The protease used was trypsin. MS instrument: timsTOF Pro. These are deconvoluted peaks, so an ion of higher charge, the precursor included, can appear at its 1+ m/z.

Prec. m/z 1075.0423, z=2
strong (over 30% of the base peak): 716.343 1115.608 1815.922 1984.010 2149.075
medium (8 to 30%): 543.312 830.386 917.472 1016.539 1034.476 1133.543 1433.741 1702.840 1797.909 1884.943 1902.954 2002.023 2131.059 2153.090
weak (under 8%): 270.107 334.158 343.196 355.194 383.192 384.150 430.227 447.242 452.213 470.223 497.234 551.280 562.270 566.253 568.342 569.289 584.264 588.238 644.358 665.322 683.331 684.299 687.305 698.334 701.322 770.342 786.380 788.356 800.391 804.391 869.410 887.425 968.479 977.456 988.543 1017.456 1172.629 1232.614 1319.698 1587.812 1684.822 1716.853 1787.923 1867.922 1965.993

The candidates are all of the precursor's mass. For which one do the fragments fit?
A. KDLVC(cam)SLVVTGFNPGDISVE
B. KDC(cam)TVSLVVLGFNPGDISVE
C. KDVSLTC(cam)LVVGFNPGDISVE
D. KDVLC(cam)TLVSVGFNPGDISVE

The peptide is KDVSLTC(cam)LVVGFNPGDISVE (C). Matched b and y ions: 16 for A, 17 for B, 25 for C and 19 for D.

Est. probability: 0.99
Annotated peaks:
270.107 → int. PGD
334.158 → y3
343.196 → b3
383.192 → int. PGDI
384.150 → int. NPGD
430.227 → b4
447.242 → y4
470.223 → int. PGDIS
543.312 → b5
562.270 → y5
569.289 → int. PGDISV
644.358 → b6
698.334 → y7-H2O
716.343 → y7
786.380 → b7-H2O
804.391 → b7
830.386 → y8
917.472 → b8
977.456 → y9
988.543 → a9
1016.539 → b9
1017.456 → y10-NH3
1034.476 → y10
1115.608 → b10
1133.543 → y11
1172.629 → b11
1232.614 → y12
1319.698 → b12
1433.741 → b13
1587.812 → b15
1684.822 → b16-H2O
1702.840 → b16
1787.923 → a17
1797.909 → b17-H2O
1815.922 → b17
1884.943 → b18-H2O
1902.954 → b18
1984.010 → b19-H2O
2002.023 → b19
2149.075 → precursor